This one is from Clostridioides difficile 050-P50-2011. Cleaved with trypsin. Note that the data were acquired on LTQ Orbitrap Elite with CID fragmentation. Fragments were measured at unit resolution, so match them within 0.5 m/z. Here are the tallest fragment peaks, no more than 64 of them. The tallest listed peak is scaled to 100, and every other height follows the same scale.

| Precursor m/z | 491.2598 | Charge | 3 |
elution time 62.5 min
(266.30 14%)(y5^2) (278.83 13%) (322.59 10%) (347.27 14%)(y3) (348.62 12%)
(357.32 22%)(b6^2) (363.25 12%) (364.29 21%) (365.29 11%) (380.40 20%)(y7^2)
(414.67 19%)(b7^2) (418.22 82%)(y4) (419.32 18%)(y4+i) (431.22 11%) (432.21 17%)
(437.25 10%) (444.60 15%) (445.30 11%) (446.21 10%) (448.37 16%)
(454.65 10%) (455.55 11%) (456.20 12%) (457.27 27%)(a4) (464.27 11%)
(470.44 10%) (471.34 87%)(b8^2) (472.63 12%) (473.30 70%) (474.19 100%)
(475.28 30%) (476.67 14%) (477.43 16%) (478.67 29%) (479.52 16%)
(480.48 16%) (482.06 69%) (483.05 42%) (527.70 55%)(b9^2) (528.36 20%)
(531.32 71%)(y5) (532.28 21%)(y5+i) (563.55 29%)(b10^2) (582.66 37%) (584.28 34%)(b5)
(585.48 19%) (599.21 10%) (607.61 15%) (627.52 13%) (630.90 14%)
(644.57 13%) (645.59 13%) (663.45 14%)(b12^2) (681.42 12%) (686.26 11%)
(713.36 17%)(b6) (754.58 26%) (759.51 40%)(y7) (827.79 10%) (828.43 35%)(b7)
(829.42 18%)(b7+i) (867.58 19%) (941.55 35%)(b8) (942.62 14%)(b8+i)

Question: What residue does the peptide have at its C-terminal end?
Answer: K = lysine.

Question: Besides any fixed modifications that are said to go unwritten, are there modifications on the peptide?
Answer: None.

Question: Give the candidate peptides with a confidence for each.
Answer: IQENVEDILAEAK 99%

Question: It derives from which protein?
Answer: Uncharacterized protein (SAMEA1402366_03652, A0AB74R8F5), residues 56 to 68; number of other genes with the same peptide: 3.

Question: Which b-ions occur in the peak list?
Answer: b5, b6, b7, b8, b9, b10 and b12.

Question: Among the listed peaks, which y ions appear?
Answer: y3, y4, y5 and y7.